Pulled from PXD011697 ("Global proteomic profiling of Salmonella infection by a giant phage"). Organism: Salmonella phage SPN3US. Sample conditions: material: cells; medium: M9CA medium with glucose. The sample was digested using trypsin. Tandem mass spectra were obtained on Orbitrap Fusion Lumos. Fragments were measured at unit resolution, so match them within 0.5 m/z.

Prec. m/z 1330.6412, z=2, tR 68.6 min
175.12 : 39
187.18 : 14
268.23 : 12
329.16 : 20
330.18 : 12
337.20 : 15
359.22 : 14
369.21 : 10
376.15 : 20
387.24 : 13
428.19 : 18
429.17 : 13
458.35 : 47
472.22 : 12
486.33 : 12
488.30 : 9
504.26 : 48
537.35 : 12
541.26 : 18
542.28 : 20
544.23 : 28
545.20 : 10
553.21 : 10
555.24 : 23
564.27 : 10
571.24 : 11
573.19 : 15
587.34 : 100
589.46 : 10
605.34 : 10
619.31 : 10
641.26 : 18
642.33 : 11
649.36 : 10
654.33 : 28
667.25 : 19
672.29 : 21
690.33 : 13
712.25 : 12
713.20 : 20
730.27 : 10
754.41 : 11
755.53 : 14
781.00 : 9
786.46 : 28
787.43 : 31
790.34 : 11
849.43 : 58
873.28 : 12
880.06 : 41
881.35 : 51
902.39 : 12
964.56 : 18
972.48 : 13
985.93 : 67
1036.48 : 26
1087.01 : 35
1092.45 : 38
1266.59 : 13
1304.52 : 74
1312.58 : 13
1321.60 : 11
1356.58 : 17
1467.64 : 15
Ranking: {"VSVSDTTPDYKYPDKDFDEGLLR": 0.99}
Modifications: none
Molecular formula: C118H178N28O42
Monoisotopic mass: 2659.2653 Da
Mass error: +0.9 ppm
Intensity explained: 52%
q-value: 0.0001
Protein: Putative virion structural protein 8 (SPN3US_0081, G5DEH4)
Protein's organism: Salmonella phage
Precursor neutral mass: 2659.268 Da
Order not shown by the fragments: V1-S2, V3-D5, Y10-K11, P13-D14, F17-D18, G20-L22
Fragment assignments: 175.12 y1, 458.35 y4, 587.34 y5, 849.43 y7, 964.56 y8, 1092.45 y9, 1304.52 y11, 1467.64 y12, 880.06 y14^2, 985.93 y16^2, 1036.48 y17^2, 1087.01 y18^2, 187.18 b2, 488.30 b5, 589.46 b6, 690.33 b7, 787.43 b8, 902.39 b9, 1356.58 b12, 268.23 b3-H2O, 571.24 b6-H2O, 672.29 b7-H2O, 1321.60 precursor-H2O^2